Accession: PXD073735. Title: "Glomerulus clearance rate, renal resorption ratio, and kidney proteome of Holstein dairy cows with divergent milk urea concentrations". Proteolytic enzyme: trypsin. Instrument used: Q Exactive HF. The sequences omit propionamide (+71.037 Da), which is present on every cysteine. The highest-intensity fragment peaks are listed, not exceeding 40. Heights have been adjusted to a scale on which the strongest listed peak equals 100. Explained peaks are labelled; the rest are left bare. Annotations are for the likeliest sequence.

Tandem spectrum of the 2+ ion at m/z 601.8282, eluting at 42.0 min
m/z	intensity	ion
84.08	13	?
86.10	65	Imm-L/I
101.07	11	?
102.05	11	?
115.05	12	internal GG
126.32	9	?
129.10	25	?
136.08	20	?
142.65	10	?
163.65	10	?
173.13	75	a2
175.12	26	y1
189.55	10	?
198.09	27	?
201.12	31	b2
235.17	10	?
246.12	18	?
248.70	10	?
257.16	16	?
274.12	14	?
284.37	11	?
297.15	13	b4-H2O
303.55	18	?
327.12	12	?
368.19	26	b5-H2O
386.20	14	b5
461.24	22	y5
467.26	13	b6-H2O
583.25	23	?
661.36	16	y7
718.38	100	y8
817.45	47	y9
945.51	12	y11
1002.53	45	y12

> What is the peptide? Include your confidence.
1) SLGGAVGTVASGAR (99%)

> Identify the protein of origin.
E3 ubiquitin-protein ligase ZNRF2 (ZNRF2, A5PKM1), residues 76 to 89.

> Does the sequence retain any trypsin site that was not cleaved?
Zero missed sites.

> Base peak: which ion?
The peak at m/z 718.38 is the ion y8, which here means the last 8 residues (GTVASGAR), charge 1+.